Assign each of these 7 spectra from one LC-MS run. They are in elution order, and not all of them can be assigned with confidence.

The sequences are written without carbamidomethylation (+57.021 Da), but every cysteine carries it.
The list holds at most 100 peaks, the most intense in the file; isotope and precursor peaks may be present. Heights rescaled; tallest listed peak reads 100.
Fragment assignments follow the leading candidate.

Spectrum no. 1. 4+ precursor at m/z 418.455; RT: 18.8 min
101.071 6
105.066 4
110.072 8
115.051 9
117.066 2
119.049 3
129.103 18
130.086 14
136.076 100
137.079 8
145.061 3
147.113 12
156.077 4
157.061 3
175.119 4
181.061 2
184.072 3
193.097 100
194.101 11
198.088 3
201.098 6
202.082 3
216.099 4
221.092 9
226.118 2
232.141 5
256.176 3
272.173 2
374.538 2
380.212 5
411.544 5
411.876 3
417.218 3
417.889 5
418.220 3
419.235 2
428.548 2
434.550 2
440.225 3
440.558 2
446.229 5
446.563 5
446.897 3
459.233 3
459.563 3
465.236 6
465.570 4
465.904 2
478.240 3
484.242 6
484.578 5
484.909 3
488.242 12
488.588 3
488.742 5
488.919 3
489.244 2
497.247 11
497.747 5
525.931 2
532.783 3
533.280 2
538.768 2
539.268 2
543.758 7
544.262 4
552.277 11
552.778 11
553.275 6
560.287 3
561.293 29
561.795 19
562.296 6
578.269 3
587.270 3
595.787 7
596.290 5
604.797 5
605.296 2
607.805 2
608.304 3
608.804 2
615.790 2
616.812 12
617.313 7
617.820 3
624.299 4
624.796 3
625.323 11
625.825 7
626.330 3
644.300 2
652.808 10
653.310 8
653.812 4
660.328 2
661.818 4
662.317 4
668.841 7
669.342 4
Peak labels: no assignments
Peptide matches: unknown
Measured neutral mass: 1669.791 Da

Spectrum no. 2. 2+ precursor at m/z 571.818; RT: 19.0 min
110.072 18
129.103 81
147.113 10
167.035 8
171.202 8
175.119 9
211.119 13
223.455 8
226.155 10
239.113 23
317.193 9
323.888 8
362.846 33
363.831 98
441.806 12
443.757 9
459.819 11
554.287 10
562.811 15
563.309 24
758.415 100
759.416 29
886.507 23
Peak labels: no assignments
Peptide matches: unassigned
Measured neutral mass: 1141.621 Da

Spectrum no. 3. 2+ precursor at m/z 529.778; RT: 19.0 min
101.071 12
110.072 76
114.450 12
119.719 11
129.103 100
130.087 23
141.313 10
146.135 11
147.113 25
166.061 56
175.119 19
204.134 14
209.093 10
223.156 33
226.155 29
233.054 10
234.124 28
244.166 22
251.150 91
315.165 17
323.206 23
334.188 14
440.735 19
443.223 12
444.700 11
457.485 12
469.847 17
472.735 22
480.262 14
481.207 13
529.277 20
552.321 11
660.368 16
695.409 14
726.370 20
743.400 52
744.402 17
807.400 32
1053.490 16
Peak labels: 101.071 (imm(Q)) | 110.072 (imm(H)) | 129.103 (y(1)-H2O) | 130.087 (y(1)-NH3) | 147.113 (y(1)) | 204.134 (y(2)) | 223.156 (a(2)) | 251.150 (b(2)) | 315.165 (y(3)-NH3) | 334.188 (b(3)-CH4SO) | 440.735 (y(8)-CH4SO 2+) | 443.223 (y(4)-NH3) | 472.735 (y(8) 2+) | 529.277 (parent 2+) | 660.368 (y(6)) | 743.400 (y(7)-CH4SO) | 744.402 (y(7)-CH4SO M+1) | 807.400 (y(7))
Peptide matches:
* LHM[Oxidation]SLQQGK selected as M+1, probability 90%
Monoisotopic mass: 1056.5386 Da; Share of listed intensity explained: 62%; Bonds covered: 5 of 8; Measured neutral mass: 1057.541 Da (M+1 peak)

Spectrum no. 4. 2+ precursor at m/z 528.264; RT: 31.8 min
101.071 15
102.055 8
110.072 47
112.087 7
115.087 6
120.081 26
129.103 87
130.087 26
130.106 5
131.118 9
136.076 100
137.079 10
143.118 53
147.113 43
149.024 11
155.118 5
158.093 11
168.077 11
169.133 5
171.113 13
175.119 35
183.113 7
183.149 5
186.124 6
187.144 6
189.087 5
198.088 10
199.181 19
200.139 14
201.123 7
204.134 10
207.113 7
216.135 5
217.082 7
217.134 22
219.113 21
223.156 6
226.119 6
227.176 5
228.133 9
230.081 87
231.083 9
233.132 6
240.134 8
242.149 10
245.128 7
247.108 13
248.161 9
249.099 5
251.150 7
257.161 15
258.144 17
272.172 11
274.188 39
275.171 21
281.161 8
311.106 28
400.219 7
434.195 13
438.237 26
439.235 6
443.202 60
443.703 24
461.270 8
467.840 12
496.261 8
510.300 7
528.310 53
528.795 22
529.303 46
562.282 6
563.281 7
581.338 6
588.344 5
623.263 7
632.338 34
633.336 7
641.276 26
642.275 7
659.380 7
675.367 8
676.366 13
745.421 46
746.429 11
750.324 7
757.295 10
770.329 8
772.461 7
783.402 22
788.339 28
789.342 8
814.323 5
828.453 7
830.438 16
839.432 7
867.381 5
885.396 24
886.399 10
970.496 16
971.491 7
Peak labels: 101.071 (imm(Q)) | 129.103 (y(1)-H2O) | 130.087 (y(1)-NH3) | 130.106 (y(1)-H2O M+1) | 136.076 (imm(Y)) | 137.079 (imm(Y) M+1) | 147.113 (y(1)) | 247.108 (b(2)-CH4SO) | 257.161 (y(2)-H2O) | 258.144 (y(2)-NH3) | 275.171 (y(2)) | 311.106 (b(2)) | 461.270 (y(4)) | 496.261 (parent-CH4SO 2+) | 632.338 (y(6)) | 633.336 (y(6) M+1) | 745.421 (y(7)) | 746.429 (y(7) M+1) | 828.453 (y(8)-CH4SO)
Peptide matches:
* YM[Oxidation]IGNSVQK, probability 80%
* other, probability 20%
Measured neutral mass: 1054.513 Da

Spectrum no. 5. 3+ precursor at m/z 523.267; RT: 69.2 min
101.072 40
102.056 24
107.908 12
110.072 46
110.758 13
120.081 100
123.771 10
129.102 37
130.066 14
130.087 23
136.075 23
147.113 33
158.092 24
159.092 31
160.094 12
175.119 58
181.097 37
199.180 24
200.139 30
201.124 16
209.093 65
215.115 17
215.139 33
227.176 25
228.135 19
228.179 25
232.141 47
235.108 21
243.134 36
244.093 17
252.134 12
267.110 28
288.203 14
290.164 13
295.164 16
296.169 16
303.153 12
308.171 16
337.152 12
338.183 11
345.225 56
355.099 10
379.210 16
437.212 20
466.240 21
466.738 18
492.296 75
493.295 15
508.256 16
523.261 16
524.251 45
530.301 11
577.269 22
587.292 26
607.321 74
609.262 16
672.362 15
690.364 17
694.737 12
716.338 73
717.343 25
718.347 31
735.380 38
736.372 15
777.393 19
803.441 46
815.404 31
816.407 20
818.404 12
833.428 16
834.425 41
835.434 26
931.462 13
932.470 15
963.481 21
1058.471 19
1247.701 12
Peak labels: 101.072 (imm(Q)) | 102.056 (a(1)) | 110.072 (imm(H)) | 120.081 (imm(F)) | 158.092 (y(1)-NH3) | 175.119 (y(1)) | 200.139 (int(VQ-CO)) | 209.093 (b(2)-H2O) | 215.115 (y(2)-NH3) | 228.135 (int(VQ)) | 232.141 (y(2)) | 244.093 (int(QD)) | 267.110 (int(HE)) | 303.153 (b(6) 2+) | 308.171 (int(GLH)) | 337.152 (b(4)-H2O) | 345.225 (y(3)) | 379.210 (int(AGLH)) | 437.212 (int(GLHE)) | 492.296 (y(4)) | 493.295 (y(4) M+1) | 587.292 (b(6)-H2O) | 607.321 (y(5)) | 716.338 (b(7)-H2O) | 717.343 (b(7)-H2O M+1) | 718.347 (y(6)-NH3) | 735.380 (y(6)) | 815.404 (b(8)-H2O) | 816.407 (b(8)-H2O M+1) | 833.428 (b(8)) | 963.481 (y(8))
Peptide matches:
* EPAGLHEVQDFLGR, probability 98%
Monoisotopic mass: 1566.7791 Da; Share of listed intensity explained: 54%; Bonds covered: 7 of 13; Measured neutral mass: 1566.779 Da

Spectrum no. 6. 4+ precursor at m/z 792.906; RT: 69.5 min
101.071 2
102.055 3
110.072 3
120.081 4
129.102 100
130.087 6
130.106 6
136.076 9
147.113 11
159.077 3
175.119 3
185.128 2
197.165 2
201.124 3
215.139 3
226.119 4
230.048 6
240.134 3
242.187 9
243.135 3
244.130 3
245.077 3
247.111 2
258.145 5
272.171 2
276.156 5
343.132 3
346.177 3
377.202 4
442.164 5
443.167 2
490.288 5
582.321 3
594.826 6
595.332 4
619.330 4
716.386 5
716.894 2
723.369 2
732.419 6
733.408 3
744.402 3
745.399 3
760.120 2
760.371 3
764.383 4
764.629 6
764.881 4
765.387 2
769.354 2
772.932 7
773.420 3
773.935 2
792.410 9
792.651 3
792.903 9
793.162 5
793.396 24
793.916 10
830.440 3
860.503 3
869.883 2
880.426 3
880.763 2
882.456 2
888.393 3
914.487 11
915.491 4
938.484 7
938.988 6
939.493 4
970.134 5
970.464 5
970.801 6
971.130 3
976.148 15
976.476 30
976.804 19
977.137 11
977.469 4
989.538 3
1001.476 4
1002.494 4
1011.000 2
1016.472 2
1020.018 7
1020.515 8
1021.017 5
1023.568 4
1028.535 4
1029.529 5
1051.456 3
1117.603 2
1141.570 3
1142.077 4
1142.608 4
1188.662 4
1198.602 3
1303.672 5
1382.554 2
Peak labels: no assignments
Peptide matches: not identified
Measured neutral mass: 3167.595 Da

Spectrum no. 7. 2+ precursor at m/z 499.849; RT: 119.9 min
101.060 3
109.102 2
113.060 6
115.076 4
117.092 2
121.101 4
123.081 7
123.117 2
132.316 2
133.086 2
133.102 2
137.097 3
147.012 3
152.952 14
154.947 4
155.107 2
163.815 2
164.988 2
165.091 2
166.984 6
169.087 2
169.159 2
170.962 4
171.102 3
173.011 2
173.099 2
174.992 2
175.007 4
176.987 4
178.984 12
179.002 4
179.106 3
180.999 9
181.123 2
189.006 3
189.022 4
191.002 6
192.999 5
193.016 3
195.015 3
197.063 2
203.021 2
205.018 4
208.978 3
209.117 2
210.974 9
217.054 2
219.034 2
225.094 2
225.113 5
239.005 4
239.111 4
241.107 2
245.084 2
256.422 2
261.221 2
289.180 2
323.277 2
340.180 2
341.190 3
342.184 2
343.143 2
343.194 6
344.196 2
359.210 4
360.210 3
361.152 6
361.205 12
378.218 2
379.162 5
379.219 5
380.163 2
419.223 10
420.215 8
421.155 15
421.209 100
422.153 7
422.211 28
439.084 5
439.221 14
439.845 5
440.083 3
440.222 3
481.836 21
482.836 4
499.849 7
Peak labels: no assignments
Peptide matches: none found
Measured neutral mass: 997.683 Da

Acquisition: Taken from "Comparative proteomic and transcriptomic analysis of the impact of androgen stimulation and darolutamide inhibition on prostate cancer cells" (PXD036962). This sample is of Homo sapiens origin. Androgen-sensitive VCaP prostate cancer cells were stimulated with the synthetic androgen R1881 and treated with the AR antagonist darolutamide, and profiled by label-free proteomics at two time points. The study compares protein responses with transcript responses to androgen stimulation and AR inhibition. Sample conditions: strain: VCaP; material: prostate cancer cell line. The proteins had been digested by trypsin. The instrument in this experiment was Q Exactive Plus; ions were fragmented by HCD.